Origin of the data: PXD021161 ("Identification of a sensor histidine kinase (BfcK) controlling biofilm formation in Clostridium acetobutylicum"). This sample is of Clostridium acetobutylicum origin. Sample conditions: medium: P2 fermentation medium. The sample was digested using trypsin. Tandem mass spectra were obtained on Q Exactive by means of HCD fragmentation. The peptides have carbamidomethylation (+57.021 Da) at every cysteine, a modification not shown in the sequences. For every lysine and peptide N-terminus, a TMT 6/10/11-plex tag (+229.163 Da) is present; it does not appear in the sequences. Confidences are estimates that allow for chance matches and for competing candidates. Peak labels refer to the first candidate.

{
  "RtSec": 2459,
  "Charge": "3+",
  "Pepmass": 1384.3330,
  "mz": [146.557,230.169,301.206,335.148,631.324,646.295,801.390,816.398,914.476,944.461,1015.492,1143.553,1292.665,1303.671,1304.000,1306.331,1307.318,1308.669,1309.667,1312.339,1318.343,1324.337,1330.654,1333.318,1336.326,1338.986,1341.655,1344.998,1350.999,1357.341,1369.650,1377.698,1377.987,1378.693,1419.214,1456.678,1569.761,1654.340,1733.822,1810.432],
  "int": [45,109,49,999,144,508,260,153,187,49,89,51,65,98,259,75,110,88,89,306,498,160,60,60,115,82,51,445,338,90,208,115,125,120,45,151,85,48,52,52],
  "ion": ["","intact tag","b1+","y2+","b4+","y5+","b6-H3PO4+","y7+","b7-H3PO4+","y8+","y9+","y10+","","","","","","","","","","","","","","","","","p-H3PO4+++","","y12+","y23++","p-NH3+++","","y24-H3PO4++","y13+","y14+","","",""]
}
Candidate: ASNES[Phospho]TITTT[Phospho]NKVVGSAHYLSPEQAQGIPVDCR via the M+2 peak (prob. 15%); or ASNEST[Phospho]ITTT[Phospho]NKVVGSAHYLSPEQAQGIPVDCR via the M+2 peak (prob. 10%); or ASNES[Phospho]TITTTNKVVGS[Phospho]AHYLSPEQAQGIPVDCR via the M+2 peak (prob. 10%); or ASNEST[Phospho]ITTTNKVVGS[Phospho]AHYLSPEQAQGIPVDCR via the M+2 peak (prob. 5%)
Precursor neutral mass: 4149.977 Da (M+2 peak)